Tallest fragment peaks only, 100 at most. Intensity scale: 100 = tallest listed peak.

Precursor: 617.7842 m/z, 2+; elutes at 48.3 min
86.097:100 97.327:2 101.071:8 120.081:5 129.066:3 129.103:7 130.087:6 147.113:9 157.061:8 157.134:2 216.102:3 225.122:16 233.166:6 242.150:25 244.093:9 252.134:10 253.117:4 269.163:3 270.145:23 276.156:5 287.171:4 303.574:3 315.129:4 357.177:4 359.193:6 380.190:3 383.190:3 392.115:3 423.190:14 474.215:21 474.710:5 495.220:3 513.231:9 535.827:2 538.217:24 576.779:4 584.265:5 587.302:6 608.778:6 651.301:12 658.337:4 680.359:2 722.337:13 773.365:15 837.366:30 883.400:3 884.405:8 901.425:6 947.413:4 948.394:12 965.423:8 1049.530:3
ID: [+27.9949]-QIQDAIDM[+15.9949]EK
Probability correct: 85%
Modifications: formylation on the N-terminus and oxidation on M8 | Chemical formula: C50H83N13O21S | Monoisotopic mass: 1233.5547 Da | Intensity explained: 85% | Bond coverage: 9 of 9
Peak labels: Imm-L/I (86.097); Imm-Q (101.071); a(1) (129.066); y(1)-18 (129.103); y(1)-17 (130.087); y(1) (147.113); b(1) (157.061); a(2) (242.150); internal QD (244.093); b(2)-18 (252.134); b(2)-17 (253.117); b(2) (270.145); y(2) (276.156); internal QDA (315.129); internal IQD (357.177); y(3)-64 (359.193); b(3)-18 (380.190); y(3) (423.190); y(8)-18^2 (474.215); b(4)-18 (495.220); b(4) (513.231); y(4) (538.217); b(5) (584.265); y(5)-64 (587.302); prec-18^2 (608.778); y(5) (651.301); y(6)-64 (658.337); y(6) (722.337); y(7)-64 (773.365); y(7) (837.366); y(8)-64 (901.425); y(8)-18 (947.413); y(8)-17 (948.394); y(8) (965.423)

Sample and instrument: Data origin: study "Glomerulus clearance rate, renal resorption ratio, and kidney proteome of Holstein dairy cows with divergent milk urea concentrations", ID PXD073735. Species sampled: Bos taurus. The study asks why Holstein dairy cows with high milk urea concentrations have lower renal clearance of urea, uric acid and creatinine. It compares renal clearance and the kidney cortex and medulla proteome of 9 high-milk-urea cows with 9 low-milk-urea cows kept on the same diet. Experimental condition: strain: German Holstein; material: kidney cortex and medulla; medium: total mixed ration, 15% crude protein. The protein sample was treated with trypsin for digestion. Measured on Q Exactive HF.